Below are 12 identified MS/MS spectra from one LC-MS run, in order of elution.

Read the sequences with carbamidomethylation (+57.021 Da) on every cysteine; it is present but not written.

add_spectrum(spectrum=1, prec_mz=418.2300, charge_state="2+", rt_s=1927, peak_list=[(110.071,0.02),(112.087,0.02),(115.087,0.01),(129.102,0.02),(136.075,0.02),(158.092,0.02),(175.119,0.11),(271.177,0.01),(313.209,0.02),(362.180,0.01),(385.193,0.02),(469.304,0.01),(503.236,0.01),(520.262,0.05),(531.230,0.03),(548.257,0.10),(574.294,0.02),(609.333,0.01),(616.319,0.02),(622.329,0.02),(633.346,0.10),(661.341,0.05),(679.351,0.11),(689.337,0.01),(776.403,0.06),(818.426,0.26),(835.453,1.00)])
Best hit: RGGGGYLR
Probability correct: 99%
Close rivals: none
Theoretical neutral mass: 834.4460 Da | Bonds covered: 5 of 7 | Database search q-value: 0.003 | Measured neutral mass: 834.445 Da
Labelled peaks:
ion	m/z
R-17 immonium	112.087
Y immonium	136.075
y(1)-17	158.092
y(1)	175.119
y(2)-17	271.177
b(5)	385.193
a(6)	520.262
b(6)-17	531.230
b(6)	548.257
y(6)	622.329
a(7)	633.346
b(7)	661.341
y(7)	679.351
p	835.453

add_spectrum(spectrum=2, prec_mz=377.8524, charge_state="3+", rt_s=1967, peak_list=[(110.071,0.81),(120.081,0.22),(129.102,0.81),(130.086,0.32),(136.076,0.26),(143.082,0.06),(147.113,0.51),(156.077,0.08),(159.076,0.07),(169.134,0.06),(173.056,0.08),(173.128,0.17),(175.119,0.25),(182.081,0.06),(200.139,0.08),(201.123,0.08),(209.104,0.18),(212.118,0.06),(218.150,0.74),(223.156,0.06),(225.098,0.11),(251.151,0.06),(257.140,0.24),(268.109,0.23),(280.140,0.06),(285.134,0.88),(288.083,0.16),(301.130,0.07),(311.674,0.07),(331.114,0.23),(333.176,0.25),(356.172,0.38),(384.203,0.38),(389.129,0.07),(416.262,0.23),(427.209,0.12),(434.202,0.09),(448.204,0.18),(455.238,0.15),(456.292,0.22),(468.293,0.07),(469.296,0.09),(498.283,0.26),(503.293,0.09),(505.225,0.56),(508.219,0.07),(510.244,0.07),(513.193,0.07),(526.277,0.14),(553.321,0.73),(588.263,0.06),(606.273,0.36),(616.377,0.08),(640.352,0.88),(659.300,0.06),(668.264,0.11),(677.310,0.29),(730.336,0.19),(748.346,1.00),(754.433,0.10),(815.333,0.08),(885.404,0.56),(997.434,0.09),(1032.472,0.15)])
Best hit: VFHAATGDDAK
Probability correct: 99%
Close rivals: none
Theoretical neutral mass: 1130.5356 Da | Bonds covered: 10 of 10 | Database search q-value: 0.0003 | Measured neutral mass: 1130.535 Da
Labelled peaks:
ion	m/z
H immonium	110.071
F immonium	120.081
y(1)-18	129.102
y(1)-17	130.086
int(AA)	143.082
y(1)	147.113
int(TG)	159.076
int(GD)	173.056
y(2)-18	200.139
y(2)-17	201.123
int(HA)	209.104
y(2)	218.150
int(FH-28)	257.140
int(HAA)	280.140
int(FH)	285.134
int(GDD)	288.083
y(3)	333.176
int(FHA)	356.172
b(3)	384.203
int(TGDD)	389.129
int(FHAA)	427.209
y(9)-18^2	434.202
y(4)	448.204
b(4)	455.238
a(5)	498.283
y(5)	505.225
b(5)	526.277
y(6)-18	588.263
y(6)	606.273
y(7)-18	659.300
y(7)	677.310
y(8)-18	730.336
y(8)	748.346
y(9)	885.404
y(10)	1032.472

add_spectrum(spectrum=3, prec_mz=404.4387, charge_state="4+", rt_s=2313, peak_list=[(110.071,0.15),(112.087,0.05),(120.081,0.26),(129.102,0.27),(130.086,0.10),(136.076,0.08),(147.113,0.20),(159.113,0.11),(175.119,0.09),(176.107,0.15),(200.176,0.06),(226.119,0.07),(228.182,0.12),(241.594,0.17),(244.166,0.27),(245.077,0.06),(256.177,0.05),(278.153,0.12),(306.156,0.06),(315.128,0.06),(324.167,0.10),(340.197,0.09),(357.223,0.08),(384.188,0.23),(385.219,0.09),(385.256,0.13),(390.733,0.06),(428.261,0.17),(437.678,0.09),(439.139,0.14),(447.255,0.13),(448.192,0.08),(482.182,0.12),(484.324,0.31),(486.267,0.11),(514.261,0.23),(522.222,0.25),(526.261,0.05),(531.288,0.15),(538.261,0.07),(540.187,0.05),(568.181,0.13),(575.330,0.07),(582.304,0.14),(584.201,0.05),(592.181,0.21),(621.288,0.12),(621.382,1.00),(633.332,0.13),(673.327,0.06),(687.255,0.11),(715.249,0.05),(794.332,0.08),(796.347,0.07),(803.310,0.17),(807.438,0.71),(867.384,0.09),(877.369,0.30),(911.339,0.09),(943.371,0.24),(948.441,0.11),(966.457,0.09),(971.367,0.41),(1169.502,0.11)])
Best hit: AGGGYHHGGTVVDEMK
Probability correct: 90%
Close rivals: none
Theoretical neutral mass: 1613.7256 Da | Bonds covered: 6 of 15 | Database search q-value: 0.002 | Measured neutral mass: 1613.726 Da
Labelled peaks:
ion	m/z
H immonium	110.071
y(1)-18	129.102
y(1)-17	130.086
Y immonium	136.076
y(1)	147.113
y(2)	278.153
b(10)^2	448.192
y(4)	522.222
b(12)-18^2	538.261
y(5)	621.288
b(9)	794.332
b(10)-18	877.369

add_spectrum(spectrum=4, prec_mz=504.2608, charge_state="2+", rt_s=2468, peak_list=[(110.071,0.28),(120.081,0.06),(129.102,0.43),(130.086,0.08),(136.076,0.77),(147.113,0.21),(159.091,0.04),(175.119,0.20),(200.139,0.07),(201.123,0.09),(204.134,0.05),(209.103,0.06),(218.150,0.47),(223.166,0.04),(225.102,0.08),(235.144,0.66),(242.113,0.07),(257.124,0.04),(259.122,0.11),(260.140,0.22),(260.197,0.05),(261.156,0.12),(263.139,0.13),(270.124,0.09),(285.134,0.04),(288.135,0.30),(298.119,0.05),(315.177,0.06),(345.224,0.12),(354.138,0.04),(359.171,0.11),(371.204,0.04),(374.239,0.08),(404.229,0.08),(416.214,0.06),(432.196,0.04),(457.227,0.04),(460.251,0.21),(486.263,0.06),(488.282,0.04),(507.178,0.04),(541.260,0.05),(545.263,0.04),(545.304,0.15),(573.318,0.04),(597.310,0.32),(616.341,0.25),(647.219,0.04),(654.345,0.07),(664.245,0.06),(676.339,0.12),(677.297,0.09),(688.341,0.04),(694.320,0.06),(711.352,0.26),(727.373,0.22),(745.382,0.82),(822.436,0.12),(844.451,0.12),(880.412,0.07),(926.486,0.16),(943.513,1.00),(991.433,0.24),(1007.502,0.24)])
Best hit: YVEAGNLGGK
Probability correct: 99%
Close rivals: none
Theoretical neutral mass: 1006.5084 Da | Bonds covered: 9 of 9 | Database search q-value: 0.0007 | Measured neutral mass: 1006.507 Da
Labelled peaks:
ion	m/z
y(1)-18	129.102
y(1)-17	130.086
Y immonium	136.076
y(1)	147.113
y(2)	204.134
a(2)	235.144
y(3)	261.156
b(2)	263.139
y(4)	374.239
y(5)	488.282
y(6)	545.304
y(7)	616.341
y(8)-18	727.373
y(8)	745.382
y(9)	844.451

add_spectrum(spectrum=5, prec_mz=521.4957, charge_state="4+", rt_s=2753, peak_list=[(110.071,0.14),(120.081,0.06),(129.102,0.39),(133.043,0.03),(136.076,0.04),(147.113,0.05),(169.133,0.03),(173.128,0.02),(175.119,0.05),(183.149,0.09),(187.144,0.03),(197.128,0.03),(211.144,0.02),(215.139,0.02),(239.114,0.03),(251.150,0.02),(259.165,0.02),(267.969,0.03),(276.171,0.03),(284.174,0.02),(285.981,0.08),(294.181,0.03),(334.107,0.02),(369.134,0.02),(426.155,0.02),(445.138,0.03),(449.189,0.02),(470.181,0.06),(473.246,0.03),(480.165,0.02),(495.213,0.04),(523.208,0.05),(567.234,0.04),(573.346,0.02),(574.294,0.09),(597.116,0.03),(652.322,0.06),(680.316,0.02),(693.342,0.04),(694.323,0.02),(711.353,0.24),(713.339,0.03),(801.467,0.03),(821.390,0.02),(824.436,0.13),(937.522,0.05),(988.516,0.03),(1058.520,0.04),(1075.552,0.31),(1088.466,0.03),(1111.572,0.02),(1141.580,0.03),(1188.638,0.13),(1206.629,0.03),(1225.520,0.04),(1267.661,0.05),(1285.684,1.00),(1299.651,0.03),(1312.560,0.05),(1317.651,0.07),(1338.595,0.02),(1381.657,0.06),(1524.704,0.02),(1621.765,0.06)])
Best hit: LTSCPVISHCEDESLAHK
Probability correct: 90%
Close rivals: none
Theoretical neutral mass: 2081.9510 Da | Bonds covered: 8 of 17 | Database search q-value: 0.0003 | Measured neutral mass: 2081.954 Da
Labelled peaks:
ion	m/z
H immonium	110.071
y(1)-18	129.102
C(cam) immonium	133.043
y(1)	147.113
a(2)	187.144
b(2)-18	197.128
b(2)	215.139
y(2)	284.174
y(9)	1088.466
y(10)	1225.520
y(11)	1312.560
y(13)	1524.704
y(14)	1621.765
Probable second peptide in the scan: ACHTPIQEGM[Oxidation]IIHTNSPR (4+, m/z 520.25): y(1) 175.119, b(3) 369.134, b(4) 470.181, y(4) 473.246, b(5) 567.234, y(5) 574.294, b(6) 680.316, y(6) 711.353, y(7) 824.436, y(8) 937.522, y(10) 1141.580

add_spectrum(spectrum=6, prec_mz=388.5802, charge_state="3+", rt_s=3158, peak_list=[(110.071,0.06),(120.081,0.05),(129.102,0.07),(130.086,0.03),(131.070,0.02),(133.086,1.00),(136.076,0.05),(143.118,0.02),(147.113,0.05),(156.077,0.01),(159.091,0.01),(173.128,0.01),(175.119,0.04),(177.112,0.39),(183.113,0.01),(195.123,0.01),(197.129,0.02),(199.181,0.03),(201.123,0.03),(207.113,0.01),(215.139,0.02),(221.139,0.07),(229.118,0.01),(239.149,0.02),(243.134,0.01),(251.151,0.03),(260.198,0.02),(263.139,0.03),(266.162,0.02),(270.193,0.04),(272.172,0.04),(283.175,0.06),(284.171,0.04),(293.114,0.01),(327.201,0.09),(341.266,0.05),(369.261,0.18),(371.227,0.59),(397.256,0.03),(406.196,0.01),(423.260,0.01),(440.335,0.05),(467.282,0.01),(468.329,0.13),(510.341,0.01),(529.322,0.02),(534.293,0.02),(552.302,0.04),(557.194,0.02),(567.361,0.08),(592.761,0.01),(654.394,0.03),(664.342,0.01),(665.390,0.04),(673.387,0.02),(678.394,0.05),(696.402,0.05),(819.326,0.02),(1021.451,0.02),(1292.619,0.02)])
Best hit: RLVVEGLLHK
Probability correct: 99%
Close rivals: none
Theoretical neutral mass: 1162.7186 Da | Bonds covered: 8 of 9 | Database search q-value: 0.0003 | Measured neutral mass: 1162.719 Da
Labelled peaks:
ion	m/z
H immonium	110.071
y(1)-18	129.102
y(1)-17	130.086
y(1)	147.113
y(2)-18	266.162
b(2)	270.193
y(2)	284.171
a(3)	341.266
b(3)	369.261
y(3)	397.256
a(4)	440.335
b(4)	468.329
y(4)	510.341
y(5)	567.361
b(6)	654.394
y(6)-18	678.394
y(6)	696.402

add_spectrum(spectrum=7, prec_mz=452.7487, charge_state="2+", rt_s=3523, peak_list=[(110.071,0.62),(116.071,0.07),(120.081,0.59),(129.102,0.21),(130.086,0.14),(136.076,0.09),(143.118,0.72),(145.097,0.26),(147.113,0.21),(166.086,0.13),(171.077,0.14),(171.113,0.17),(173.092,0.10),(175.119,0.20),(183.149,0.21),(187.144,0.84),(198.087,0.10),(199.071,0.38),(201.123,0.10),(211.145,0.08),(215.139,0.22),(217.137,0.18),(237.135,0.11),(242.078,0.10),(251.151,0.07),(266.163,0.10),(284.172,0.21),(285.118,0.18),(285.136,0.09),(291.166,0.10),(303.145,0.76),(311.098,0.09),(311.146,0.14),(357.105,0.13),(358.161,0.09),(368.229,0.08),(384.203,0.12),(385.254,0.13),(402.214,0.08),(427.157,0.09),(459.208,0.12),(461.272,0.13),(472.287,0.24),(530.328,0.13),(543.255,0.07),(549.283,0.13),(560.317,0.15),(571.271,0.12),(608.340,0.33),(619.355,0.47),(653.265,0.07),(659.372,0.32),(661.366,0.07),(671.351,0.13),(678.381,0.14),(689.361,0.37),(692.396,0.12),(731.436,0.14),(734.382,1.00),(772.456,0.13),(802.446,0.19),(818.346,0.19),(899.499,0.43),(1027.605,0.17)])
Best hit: GLDFSPIR
Probability correct: 98%
Close rivals: none
Theoretical neutral mass: 903.4814 Da | Bonds covered: 5 of 7 | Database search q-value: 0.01 | Measured neutral mass: 903.483 Da
Labelled peaks:
ion	m/z
F immonium	120.081
a(2)	143.118
b(2)	171.113
y(1)	175.119
y(3)-17	368.229
y(3)	385.254
y(4)	472.287
y(5)	619.355
y(6)	734.382

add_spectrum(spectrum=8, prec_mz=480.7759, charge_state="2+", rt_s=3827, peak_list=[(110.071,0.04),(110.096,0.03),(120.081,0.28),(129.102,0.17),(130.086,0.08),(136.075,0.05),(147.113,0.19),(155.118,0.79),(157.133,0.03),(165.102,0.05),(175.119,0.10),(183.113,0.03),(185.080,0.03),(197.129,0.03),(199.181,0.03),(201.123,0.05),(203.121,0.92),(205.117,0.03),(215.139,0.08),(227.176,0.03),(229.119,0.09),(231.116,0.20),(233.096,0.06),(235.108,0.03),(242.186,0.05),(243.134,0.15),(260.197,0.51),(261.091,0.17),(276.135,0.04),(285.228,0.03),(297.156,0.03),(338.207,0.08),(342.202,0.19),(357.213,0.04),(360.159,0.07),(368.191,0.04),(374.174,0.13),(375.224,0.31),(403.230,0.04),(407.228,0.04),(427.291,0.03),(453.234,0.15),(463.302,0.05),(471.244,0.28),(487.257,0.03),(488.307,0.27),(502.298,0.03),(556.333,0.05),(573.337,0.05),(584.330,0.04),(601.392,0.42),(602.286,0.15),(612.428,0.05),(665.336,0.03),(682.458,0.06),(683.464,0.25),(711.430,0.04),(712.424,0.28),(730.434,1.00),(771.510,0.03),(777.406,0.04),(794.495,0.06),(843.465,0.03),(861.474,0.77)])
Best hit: VMELLDLK
Probability correct: 99%
Close rivals: none
Theoretical neutral mass: 959.5362 Da | Bonds covered: 7 of 7 | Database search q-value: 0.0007 | Measured neutral mass: 959.537 Da
Labelled peaks:
ion	m/z
y(1)-18	129.102
y(1)-17	130.086
y(1)	147.113
int(LL-28)	199.181
int(LD-28)	201.123
a(2)	203.121
int(EL-28)	215.139
int(LL)	227.176
int(LD)	229.119
b(2)	231.116
int(ME-28)	233.096
y(2)-18	242.186
int(EL)	243.134
y(2)	260.197
int(ME)	261.091
int(LLD)	342.202
y(3)-18	357.213
b(3)	360.159
int(MEL)	374.174
y(3)	375.224
int(ELLD)	471.244
int(MELL)	487.257
y(4)	488.307
y(5)	601.392
y(6)-18	712.424
y(6)	730.434
y(7)-18	843.465
y(7)	861.474

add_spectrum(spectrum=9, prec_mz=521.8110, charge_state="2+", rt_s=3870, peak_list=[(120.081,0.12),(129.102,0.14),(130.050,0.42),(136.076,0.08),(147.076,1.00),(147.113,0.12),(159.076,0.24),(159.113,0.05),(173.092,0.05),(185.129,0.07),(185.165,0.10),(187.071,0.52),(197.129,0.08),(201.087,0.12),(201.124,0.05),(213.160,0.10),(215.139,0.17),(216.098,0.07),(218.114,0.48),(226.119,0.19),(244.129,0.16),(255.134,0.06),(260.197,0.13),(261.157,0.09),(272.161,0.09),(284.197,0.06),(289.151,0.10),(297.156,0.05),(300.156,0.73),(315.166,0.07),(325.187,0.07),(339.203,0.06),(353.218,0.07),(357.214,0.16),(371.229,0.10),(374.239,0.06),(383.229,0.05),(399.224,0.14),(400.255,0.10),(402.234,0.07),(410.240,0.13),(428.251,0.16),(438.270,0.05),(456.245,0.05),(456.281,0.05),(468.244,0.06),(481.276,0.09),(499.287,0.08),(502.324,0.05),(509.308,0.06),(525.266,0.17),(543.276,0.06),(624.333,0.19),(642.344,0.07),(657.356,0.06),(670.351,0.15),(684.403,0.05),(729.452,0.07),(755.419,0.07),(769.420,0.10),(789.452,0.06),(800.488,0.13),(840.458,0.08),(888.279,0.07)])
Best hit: ELANLLEIK
Probability correct: 90%
Close rivals: none
Theoretical neutral mass: 1041.6070 Da | Bonds covered: 5 of 8 | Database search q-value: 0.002 | Measured neutral mass: 1041.607 Da
Labelled peaks:
ion	m/z
y(1)-18	129.102
y(1)	147.113
a(2)	215.139
y(2)	260.197
y(3)-18	371.229
y(4)	502.324
y(6)	729.452
y(7)	800.488

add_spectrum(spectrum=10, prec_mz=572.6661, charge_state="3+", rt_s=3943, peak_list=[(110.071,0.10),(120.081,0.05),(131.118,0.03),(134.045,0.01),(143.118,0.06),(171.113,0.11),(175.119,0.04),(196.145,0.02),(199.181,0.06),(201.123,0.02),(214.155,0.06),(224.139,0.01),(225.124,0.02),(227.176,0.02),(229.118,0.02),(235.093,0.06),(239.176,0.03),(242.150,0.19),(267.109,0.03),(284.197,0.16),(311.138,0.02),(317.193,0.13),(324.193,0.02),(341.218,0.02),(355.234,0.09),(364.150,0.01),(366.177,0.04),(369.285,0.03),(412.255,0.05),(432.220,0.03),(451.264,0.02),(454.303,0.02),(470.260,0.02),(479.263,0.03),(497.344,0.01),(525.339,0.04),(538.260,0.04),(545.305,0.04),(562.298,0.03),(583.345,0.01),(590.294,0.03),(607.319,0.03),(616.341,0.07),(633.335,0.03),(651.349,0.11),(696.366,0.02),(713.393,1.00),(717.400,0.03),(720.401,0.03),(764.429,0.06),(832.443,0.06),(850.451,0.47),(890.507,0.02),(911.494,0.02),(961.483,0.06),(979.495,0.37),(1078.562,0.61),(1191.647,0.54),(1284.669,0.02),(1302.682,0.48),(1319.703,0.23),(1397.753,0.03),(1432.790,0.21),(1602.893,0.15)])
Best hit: IGIIQIVEHPALDAAR
Probability correct: 99%
Close rivals: none
Theoretical neutral mass: 1714.9730 Da | Bonds covered: 14 of 15 | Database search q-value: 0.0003 | Measured neutral mass: 1714.976 Da
Labelled peaks:
ion	m/z
H immonium	110.071
a(2)	143.118
b(2)	171.113
y(1)	175.119
int(II-28)	199.181
int(VE-28)	201.123
int(IQ-28)	214.155
int(II)	227.176
int(VE)	229.118
int(IQ)	242.150
int(EH)	267.109
b(3)	284.197
y(3)	317.193
int(QIV)	341.218
int(IIQ)	355.234
int(VEH)	366.177
int(GIIQ)	412.255
y(4)	432.220
int(IQIV)	454.303
int(QIVE)	470.260
int(IVEH)	479.263
a(5)	497.344
b(5)	525.339
y(5)	545.305
y(6)	616.341
y(12)-18^2	651.349
y(7)-17	696.366
y(7)	713.393
y(14)-18^2	764.429
y(8)-18	832.443
y(8)	850.451
y(9)-18	961.483
y(9)	979.495
y(10)	1078.562
y(11)	1191.647
y(12)-17	1302.682
y(12)	1319.703
y(13)	1432.790
y(15)	1602.893

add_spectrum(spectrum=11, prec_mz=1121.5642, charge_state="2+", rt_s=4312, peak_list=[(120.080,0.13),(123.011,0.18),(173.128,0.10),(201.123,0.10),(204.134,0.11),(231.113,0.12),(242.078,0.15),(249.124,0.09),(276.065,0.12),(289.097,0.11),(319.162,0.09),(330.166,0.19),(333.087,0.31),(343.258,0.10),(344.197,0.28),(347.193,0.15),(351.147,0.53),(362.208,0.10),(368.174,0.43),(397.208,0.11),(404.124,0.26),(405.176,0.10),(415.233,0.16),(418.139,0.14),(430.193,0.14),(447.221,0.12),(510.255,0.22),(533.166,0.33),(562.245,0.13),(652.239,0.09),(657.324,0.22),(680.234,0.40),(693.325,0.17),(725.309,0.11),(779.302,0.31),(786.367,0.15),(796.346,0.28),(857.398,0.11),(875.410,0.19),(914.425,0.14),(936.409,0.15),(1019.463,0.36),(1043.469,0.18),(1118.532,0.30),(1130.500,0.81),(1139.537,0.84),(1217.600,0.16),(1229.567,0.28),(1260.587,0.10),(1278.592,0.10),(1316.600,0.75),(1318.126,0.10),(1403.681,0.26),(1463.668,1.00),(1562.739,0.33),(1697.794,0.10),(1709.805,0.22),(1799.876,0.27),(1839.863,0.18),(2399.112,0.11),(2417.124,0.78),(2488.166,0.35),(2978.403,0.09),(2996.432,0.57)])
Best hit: SLELPGEIWVVGSPAEETSGGK
Probability correct: 90%
Close rivals: none
Theoretical neutral mass: 2241.1165 Da | Bonds covered: 9 of 21 | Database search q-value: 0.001 | Measured neutral mass: 2241.114 Da
Labelled peaks:
ion	m/z
a(2)	173.128
b(2)	201.123
y(2)	204.134
b(3)	330.166
y(9)-18	857.398
y(9)	875.410
y(11)	1019.463
y(12)	1118.532
y(13)	1217.600
y(14)	1403.681
y(18)	1799.876
Probable second peptide in the scan: DCGAEFVFSVSEQEFYAEK (2+, m/z 1121.49): b(2) 276.065, b(3) 333.087, y(3) 347.193, b(4) 404.124, y(4) 510.255, b(5) 533.166, y(5) 657.324, b(6) 680.234, b(7) 779.302, y(6) 786.367, y(7) 914.425, y(8) 1043.469, y(9) 1130.500, y(10) 1229.567, y(11) 1316.600, y(12) 1463.668, y(13) 1562.739, y(14) 1709.805

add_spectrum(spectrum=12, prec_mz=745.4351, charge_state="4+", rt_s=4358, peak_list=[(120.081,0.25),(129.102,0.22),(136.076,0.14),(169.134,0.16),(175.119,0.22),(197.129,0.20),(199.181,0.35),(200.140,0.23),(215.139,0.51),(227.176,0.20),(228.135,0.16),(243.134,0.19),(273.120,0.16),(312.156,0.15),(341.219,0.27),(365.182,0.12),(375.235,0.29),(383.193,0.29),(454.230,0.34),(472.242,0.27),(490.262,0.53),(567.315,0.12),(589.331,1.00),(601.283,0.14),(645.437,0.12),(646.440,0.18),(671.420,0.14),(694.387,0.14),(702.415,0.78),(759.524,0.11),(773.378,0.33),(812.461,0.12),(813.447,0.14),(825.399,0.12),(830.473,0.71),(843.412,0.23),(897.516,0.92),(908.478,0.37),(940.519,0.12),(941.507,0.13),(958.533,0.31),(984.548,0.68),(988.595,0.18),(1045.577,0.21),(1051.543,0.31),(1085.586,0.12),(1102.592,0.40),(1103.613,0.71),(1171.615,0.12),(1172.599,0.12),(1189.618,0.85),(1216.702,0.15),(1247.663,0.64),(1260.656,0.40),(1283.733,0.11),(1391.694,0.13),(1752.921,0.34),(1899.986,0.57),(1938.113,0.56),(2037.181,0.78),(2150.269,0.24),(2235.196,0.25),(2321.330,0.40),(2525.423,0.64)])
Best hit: LINIGFGNIVSANRIISIVSPESAPIKR
Probability correct: 90%
Close rivals: none
Theoretical neutral mass: 2977.7077 Da | Bonds covered: 12 of 27 | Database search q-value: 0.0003 | Measured neutral mass: 2977.711 Da
Labelled peaks:
ion	m/z
F immonium	120.081
y(1)	175.119
a(2)	199.181
y(3)-17^2	200.140
b(2)	227.176
int(SAN)	273.120
b(3)	341.219
y(6)	671.420
y(8)	897.516
y(9)	984.548
y(12)	1283.733
y(18)	1938.113
y(19)	2037.181
y(20)	2150.269
y(22)	2321.330
y(24)	2525.423

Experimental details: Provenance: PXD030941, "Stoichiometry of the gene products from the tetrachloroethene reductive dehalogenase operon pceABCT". Sonication lysis, ultracentrifugation into soluble and membrane fractions, RapiGest, reduction/alkylation, Trypsin/LysC digestion, C18 stage tip; nanoLC C18 150 min gradient on Orbitrap Exploris 480, DDA top10 HCD. The digestion used trypsin. Analysis was carried out on Orbitrap Exploris 480.